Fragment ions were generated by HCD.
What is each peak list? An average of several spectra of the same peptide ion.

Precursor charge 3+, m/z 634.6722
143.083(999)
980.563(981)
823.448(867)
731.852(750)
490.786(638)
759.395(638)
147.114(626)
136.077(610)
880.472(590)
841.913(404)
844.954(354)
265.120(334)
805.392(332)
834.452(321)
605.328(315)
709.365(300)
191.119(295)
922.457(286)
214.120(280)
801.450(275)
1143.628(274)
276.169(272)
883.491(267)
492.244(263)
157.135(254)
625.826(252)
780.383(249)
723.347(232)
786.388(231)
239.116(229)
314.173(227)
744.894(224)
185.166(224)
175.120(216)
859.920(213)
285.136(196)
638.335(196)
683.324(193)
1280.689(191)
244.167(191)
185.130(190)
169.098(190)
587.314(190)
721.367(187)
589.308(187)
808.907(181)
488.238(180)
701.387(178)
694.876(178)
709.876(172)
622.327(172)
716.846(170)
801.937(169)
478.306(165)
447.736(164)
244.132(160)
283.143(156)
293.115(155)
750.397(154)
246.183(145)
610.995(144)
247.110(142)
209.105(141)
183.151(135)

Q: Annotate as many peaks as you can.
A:
m/z 143.083: b2
m/z 980.563: y9
m/z 490.786: y9(2+)
m/z 759.395: b8
m/z 147.114: y1
m/z 136.077: Y immonium
m/z 880.472: y16(2+)
m/z 844.954: y15(2+)
m/z 922.457: b9
m/z 214.120: b3
m/z 1143.628: y10
m/z 157.135: int(LA-28)
m/z 744.894: y13(2+)
m/z 1280.689: y11
m/z 185.130: int(LA)
m/z 587.314: y16(3+)
m/z 478.306: y4
m/z 283.143: b4-18
m/z 610.995: y17(3+)
m/z 209.105: int(AH)

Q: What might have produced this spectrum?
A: AAASLAHHYPGGYKAFIK (confidence 99%)